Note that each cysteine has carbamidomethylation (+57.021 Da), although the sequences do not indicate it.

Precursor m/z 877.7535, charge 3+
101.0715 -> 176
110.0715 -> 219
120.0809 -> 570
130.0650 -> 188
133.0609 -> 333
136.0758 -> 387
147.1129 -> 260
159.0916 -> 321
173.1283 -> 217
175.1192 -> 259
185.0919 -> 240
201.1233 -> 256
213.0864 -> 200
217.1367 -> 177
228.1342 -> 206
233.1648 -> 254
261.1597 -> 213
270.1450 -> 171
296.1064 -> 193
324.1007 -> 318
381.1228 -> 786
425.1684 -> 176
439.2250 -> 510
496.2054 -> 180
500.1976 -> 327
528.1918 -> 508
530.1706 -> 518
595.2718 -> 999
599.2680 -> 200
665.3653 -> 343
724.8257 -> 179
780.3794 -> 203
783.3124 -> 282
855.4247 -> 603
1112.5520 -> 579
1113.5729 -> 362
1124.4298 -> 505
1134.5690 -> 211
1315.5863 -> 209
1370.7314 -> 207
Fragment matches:
y1	147.1129
y5	665.3653
y7(2+)	439.2250
y10	1134.5690
b2	261.1597
b8	855.4247
a2	233.1648
internal PPDD	425.1684
internal PPDDA	496.2054
internal PSDDD	530.1706
internal PPDDAV	595.2718
imm(Q)	101.0715
imm(F)	120.0809
imm(Y)	136.0758
Peptide: FLPPDDAVPSDDDLGTVPDYNQLK
Confidence in the match: 90%
PTMs: none | Calculated monoisotopic mass: 2630.2388 Da | Mass error: -0.0 ppm | Intensity explained: 41% | Cleavages seen: 6 of 23 | Protein match: Host cell factor 1 (HCFC1, P51610) | Species: Homo sapiens | Residues whose order the peaks leave open: F1-L2, P3-V8, P9-L14, G15-V17, P18-D19, Y20-L23

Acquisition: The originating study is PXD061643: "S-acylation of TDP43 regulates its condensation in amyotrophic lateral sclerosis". This one is from Homo sapiens. Recorded for this sample: strain: SH-SY5Y; material: cells; genotype: TurboID-TDP43 wild type; extract: streptavidin pull-down. Digestion was done with trypsin. The peptide ions were fragmented by HCD; the mass spectrometer was Q Exactive.